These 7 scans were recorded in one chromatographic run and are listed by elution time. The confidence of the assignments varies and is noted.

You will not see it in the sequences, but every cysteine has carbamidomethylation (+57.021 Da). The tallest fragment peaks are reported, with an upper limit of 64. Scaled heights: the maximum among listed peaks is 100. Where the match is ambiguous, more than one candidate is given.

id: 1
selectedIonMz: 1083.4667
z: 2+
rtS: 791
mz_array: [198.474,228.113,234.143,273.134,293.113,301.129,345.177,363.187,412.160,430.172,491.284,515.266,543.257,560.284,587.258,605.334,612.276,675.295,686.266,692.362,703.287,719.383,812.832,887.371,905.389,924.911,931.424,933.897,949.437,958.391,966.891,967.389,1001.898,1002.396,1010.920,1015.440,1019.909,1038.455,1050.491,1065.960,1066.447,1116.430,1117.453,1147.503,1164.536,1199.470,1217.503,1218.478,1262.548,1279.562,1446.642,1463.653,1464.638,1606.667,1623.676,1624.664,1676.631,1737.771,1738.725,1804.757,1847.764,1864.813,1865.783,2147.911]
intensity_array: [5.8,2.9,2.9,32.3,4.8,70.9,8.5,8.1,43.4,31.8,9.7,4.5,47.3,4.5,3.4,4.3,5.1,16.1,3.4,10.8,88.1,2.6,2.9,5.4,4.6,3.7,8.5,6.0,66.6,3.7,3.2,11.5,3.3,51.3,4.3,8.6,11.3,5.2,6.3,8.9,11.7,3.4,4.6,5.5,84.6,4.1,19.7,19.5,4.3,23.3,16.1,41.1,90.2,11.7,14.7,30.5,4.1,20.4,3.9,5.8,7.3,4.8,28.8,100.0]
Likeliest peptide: no reliable match

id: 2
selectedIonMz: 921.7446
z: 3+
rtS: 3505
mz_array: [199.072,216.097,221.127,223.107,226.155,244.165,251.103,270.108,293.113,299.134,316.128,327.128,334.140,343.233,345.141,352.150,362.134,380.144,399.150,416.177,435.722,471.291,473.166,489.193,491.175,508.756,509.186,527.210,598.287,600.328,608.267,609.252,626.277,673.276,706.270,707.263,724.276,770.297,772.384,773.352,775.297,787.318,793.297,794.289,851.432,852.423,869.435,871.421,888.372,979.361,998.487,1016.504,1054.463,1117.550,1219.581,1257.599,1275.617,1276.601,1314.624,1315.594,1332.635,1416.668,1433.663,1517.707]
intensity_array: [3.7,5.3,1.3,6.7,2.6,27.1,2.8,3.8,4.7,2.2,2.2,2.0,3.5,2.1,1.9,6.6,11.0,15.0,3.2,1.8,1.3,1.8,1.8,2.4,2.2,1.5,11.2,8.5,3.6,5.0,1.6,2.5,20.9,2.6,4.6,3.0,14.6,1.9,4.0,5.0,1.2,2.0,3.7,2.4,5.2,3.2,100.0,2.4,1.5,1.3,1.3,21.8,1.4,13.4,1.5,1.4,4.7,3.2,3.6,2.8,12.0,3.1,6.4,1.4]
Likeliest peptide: none found

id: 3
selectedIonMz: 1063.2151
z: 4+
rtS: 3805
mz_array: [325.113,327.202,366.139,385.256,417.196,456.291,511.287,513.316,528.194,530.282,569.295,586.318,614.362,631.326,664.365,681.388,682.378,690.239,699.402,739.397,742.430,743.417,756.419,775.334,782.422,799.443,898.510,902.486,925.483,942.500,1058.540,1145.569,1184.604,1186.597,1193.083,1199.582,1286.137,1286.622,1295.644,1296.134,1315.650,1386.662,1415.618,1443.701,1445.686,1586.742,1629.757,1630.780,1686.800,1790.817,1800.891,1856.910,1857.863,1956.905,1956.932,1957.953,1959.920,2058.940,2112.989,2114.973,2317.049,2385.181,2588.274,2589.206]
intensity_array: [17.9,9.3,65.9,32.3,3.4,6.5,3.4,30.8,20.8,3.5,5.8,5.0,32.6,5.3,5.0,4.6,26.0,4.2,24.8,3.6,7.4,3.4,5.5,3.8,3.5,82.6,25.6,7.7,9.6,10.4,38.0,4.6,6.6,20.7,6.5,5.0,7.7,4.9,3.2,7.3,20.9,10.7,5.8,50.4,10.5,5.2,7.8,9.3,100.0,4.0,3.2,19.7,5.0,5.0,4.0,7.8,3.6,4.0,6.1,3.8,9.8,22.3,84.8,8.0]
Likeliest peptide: unassigned

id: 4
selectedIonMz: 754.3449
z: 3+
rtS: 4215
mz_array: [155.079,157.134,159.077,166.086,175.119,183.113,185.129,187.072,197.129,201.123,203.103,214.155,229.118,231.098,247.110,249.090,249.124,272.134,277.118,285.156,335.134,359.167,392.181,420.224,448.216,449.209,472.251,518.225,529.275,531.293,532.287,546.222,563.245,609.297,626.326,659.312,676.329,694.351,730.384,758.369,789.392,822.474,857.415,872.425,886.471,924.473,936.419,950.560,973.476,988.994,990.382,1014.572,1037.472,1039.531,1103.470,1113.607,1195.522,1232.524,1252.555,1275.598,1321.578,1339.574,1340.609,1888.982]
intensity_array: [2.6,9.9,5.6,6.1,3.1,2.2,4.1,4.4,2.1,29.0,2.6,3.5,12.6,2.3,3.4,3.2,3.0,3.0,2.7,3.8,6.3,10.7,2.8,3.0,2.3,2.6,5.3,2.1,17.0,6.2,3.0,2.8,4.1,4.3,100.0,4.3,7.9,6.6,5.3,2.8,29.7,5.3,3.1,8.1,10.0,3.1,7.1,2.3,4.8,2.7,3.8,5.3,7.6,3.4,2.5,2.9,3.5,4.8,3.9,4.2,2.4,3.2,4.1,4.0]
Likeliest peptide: unidentified

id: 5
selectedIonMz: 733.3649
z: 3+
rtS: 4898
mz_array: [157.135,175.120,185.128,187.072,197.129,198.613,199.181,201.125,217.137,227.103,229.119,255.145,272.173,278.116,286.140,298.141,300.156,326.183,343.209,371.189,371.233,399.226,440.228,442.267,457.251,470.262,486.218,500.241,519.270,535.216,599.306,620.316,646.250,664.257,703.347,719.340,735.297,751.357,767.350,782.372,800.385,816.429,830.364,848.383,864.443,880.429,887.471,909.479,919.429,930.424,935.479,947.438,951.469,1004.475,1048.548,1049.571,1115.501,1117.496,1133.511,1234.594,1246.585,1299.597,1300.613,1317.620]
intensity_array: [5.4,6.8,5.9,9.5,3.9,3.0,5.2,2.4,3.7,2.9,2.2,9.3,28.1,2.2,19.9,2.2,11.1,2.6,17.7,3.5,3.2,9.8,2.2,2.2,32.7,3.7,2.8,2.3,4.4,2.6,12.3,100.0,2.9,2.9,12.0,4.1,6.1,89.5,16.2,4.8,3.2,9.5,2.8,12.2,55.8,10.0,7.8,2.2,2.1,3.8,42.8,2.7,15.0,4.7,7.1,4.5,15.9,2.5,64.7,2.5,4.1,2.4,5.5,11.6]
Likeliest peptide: unassigned
Some peaks fit a peptide that may have been co-isolated: VGEIAEGGSFGELALM(+15.99)YNAPR (3+), giving y1 = 175.12; y2 = 272.17; b3 = 286.14; y3 = 343.21; b4 = 399.23; y4 = 457.25; b5 = 470.26; b6 = 599.31; y5 = 620.32; y6 = 767.35; y7 = 880.43; y8 = 951.47; b11 = 1004.48; b12 = 1133.51

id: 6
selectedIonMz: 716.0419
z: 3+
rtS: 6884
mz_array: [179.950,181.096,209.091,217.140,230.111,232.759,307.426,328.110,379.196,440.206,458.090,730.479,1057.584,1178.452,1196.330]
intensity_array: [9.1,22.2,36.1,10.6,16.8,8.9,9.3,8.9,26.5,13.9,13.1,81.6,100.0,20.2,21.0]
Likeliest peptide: unknown

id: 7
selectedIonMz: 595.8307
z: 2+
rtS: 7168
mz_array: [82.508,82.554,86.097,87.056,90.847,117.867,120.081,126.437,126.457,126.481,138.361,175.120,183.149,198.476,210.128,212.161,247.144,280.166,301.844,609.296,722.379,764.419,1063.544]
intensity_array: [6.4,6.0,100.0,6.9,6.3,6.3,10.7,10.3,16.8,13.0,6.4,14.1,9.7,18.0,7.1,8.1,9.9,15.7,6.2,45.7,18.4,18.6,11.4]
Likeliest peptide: no confident match

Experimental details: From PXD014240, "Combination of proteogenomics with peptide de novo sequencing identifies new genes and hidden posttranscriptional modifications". Species sampled: Sordaria macrospora. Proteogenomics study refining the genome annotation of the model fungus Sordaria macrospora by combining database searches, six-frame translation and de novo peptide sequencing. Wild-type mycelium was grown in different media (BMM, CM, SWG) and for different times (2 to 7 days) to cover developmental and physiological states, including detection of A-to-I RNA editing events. Sample conditions: strain: R19027 (wild type); genotype: wild type; genome: PRJNA391581; material: mycelium; time: 7 days; medium: BMM liquid medium; method: trypsin digestion, pH 8. The digest was prepared with trypsin.